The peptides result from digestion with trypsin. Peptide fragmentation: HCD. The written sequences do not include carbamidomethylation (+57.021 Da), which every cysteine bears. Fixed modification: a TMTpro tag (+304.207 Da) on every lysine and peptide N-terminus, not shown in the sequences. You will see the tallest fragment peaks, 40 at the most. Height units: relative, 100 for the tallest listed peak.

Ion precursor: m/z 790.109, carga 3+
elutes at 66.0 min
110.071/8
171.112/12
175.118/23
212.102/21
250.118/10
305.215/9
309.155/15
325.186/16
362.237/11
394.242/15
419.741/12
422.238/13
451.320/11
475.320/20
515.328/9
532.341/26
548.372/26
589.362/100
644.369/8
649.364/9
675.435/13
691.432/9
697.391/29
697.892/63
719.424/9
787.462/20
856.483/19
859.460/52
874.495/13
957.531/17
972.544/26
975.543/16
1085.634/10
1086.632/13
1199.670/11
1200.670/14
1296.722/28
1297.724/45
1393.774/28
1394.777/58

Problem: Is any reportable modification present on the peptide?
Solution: None to report.

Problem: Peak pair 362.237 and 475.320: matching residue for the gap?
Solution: A residue mass of 113.084, that of leucine or isoleucine (L/I), matches the observed gap of 113.083.

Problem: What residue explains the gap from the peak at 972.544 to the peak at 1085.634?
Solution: The residue matching the gap of 113.090 is leucine or isoleucine (L/I), residue mass 113.084.

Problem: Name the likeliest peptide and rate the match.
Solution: GLGGPTSTPPNLISQEQLVR
Certainty: 99%
Runners-up: none

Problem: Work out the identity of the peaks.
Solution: 589.362 = b4; 859.460 = y7; 697.391 = y12++; 1393.774 = y12; 1296.722 = y11; 972.544 = y8; 532.341 = b3; 175.118 = y1; 212.102 = internal-PN; 475.320 = b2; 787.462 = b6; 856.483 = b7-H2O; 957.531 = b8-H2O; 975.543 = b8; 325.186 = internal-PNL; 309.155 = internal-PPN; 1200.670 = y10 isotope; 874.495 = b7; 422.238 = internal-PPNL; 1086.632 = y9 isotope; 171.112 = internal-LG; 1199.670 = y10; 362.237 = b1; 1085.634 = y9; 305.215 = cleaved tag; 515.328 = y4; 644.369 = y5

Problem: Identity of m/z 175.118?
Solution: The signal at m/z 175.118 corresponds to y1, namely the last residue (R), charge 1+.